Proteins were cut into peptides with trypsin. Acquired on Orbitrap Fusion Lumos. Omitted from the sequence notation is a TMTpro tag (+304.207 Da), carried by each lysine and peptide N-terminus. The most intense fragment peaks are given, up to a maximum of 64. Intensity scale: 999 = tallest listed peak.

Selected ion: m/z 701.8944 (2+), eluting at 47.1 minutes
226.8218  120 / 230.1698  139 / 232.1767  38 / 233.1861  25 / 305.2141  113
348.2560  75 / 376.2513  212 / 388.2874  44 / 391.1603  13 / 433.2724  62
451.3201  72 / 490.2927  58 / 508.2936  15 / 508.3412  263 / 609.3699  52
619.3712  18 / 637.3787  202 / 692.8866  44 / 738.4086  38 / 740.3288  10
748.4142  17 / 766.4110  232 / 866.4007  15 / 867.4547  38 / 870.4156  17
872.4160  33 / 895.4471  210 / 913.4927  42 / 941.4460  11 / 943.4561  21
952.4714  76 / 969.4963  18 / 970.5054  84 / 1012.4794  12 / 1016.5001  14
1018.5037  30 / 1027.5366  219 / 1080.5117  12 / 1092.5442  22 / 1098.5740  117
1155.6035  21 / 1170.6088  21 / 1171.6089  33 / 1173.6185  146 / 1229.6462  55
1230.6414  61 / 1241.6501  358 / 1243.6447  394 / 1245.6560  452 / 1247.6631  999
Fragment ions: 305.2141 [whole tag]; 348.2560 [a1]; 376.2513 [b1]; 391.1603 [internal-GGFE]; 433.2724 [b2]; 451.3201 [y1]; 490.2927 [b3]; 508.3412 [y2]; 619.3712 [y3-H2O]; 637.3787 [y3]; 692.8866 [prec-H2O^2]; 738.4086 [a5]; 748.4142 [y4-H2O]; 766.4110 [b5]; 867.4547 [a6]; 895.4471 [b6]; 913.4927 [y5]; 952.4714 [b7]; 1027.5366 [y7]
Best match: AGGFEEGK - firm
Elemental formula: C50[13C]14H101N11[15N]4O19
Theoretical neutral mass: 1401.7749 Da
Intensity explained: 37%
Backbone bonds with an ion: 6 of 7